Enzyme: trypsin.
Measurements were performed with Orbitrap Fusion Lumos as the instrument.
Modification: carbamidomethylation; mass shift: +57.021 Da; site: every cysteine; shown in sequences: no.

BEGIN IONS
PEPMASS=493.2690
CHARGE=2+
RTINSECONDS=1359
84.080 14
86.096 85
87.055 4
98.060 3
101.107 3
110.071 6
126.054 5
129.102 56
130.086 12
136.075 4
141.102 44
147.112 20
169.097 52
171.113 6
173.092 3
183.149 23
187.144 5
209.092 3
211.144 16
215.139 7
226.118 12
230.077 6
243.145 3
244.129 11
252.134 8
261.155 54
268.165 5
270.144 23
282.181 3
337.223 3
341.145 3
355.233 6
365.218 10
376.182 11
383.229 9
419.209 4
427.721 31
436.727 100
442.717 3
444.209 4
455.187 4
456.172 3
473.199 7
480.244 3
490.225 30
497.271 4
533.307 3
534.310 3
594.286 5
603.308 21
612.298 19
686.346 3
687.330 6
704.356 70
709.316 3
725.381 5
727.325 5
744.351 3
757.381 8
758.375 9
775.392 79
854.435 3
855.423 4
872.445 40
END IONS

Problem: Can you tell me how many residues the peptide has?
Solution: Its length is 9 residues.

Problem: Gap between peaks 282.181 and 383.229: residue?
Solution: gap=101.048; residue=threonine (T); residue mass=101.048

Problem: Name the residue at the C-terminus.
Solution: It is lysine (K).

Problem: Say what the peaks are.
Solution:
84.080 → immonium K-NH3
86.096 → immonium L/I
87.055 → immonium N
101.107 → immonium K
129.102 → y1-H2O
130.086 → y1-NH3
141.102 → int. PA-CO
147.112 → y1
169.097 → int. PA
173.092 → int. AT
183.149 → a2
187.144 → int. TI-CO
211.144 → b2
215.139 → int. TI
230.077 → int. ND
243.145 → y2-H2O
244.129 → y2-NH3
252.134 → int. PAT-H2O
261.155 → y2
270.144 → int. PAT
282.181 → b3
355.233 → a4
365.218 → b4-H2O
376.182 → y3
383.229 → b4
427.721 → y8-H2O^2
436.727 → y8^2
444.209 → int. TIND
473.199 → y4-NH3
490.225 → y4
497.271 → int. PATIN
603.308 → y5
612.298 → int. PATIND
686.346 → y6-H2O
687.330 → y6-NH3
704.356 → y6
725.381 → b7
757.381 → y7-H2O
775.392 → y7
854.435 → y8-H2O
855.423 → y8-NH3
872.445 → y8

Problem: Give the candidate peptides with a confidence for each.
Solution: IPATINDNK (firm)

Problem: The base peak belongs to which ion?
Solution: The ion y8^2 accounts for m/z 436.727: the last 8 residues (PATINDNK), charge 2+.

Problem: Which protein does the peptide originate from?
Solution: Cell surface protein (CUB97_10955, A0A2M8M4K3), residues 63 to 71.